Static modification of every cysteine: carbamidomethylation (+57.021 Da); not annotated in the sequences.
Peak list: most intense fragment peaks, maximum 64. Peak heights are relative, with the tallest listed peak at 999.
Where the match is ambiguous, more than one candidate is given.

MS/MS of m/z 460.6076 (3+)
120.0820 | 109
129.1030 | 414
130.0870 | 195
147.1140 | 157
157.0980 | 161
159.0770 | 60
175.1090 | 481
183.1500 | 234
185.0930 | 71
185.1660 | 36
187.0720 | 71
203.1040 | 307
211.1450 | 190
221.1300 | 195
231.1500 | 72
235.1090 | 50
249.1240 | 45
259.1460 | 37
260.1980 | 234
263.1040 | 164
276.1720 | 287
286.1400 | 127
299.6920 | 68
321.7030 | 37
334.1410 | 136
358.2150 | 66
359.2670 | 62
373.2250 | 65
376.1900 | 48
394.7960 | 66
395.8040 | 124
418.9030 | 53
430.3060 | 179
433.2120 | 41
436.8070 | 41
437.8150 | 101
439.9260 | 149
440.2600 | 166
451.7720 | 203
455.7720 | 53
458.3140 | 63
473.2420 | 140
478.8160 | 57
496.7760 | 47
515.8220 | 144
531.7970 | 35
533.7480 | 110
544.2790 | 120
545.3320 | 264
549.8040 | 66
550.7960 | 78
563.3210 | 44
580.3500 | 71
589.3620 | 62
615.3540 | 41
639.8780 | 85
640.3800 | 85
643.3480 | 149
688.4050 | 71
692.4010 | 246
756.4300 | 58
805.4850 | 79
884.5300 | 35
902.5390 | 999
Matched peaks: 120.0820 = imm. F, 129.1030 = y1-H2O, 130.0870 = y1-NH3, 147.1140 = y1, 159.0770 = int(DA-CO), 175.1090 = a2, 183.1500 = int(PL-CO), 185.0930 = b2-H2O, 187.0720 = int(DA), 203.1040 = b2, 211.1450 = int(PL), 221.1300 = int(TF-CO), 235.1090 = int(FD-CO), 249.1240 = int(TF), 260.1980 = y2, 263.1040 = int(FD), 276.1720 = int(FK), 286.1400 = int(DAV), 334.1410 = int(FDA), 358.2150 = int(PLF), 359.2670 = y3, 373.2250 = int(FKP), 376.1900 = int(LFD), 430.3060 = y4, 433.2120 = int(FDAV), 451.7720 = y8^2, 473.2420 = int(PLFD), 515.8220 = y9^2, 544.2790 = int(PLFDA), 545.3320 = y5, 580.3500 = y10-H2O^2, 589.3620 = y10^2, 639.8780 = y11^2, 640.3800 = y11^2+i, 643.3480 = int(PLFDAV), 688.4050 = b6, 692.4010 = y6, 805.4850 = y7, 884.5300 = y8-H2O, 902.5390 = y8
Best match: TTFKPLFDAVIK (very strong)
Elemental formula: C67H106N14O17
Calculated monoisotopic mass: 1378.7860 Da
Bonds covered: 11 of 11
Protein's organism: Mytilus galloprovincialis
Measured neutral mass: 1378.801 Da
Cleavage: one end was not made by the enzyme

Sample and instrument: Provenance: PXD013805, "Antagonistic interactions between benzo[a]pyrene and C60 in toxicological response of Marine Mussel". Sample from Mytilus galloprovincialis. Marine mussels were exposed for 3 days to benzo[a]pyrene, fullerene (nC60) or mixtures of benzo[a]pyrene with 1 mg/L nC60, against a DMSO vehicle control, to study the interaction of the two contaminants. Label-free shotgun proteomics of digestive gland tissue (3 pooled mussels per replicate) was used alongside DNA damage biomarkers and chemical uptake measurements. Digestion protease: trypsin. Note that the instrument was LTQ Orbitrap Velos.